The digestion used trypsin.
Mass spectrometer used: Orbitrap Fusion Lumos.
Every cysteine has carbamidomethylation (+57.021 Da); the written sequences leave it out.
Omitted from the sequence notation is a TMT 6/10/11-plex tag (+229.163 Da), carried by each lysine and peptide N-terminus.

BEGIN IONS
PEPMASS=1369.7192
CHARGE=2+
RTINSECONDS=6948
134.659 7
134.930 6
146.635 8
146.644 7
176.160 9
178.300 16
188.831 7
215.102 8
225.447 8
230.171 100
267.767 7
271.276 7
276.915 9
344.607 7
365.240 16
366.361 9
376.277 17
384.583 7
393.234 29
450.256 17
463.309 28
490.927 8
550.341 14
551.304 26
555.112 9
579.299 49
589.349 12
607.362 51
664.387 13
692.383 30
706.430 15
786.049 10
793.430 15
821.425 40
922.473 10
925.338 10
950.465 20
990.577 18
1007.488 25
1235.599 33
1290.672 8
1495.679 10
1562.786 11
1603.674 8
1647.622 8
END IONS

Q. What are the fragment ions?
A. 215.102 -> int DV, 230.171 -> cleaved tag, 365.240 -> a1, 376.277 -> y1, 393.234 -> b1, 450.256 -> b2, 463.309 -> y2, 550.341 -> y3, 551.304 -> a3, 579.299 -> b3, 589.349 -> y4-H2O, 607.362 -> y4, 664.387 -> a4, 692.383 -> b4, 706.430 -> y5, 793.430 -> a5, 821.425 -> b5, 922.473 -> a6, 950.465 -> b6, 990.577 -> y8, 1007.488 -> b7, 1235.599 -> b9, 1562.786 -> b12

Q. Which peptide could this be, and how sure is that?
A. YGELEEGIDVLDADGNLVGSSK
Assignment confidence: 0.99
Next best: n/a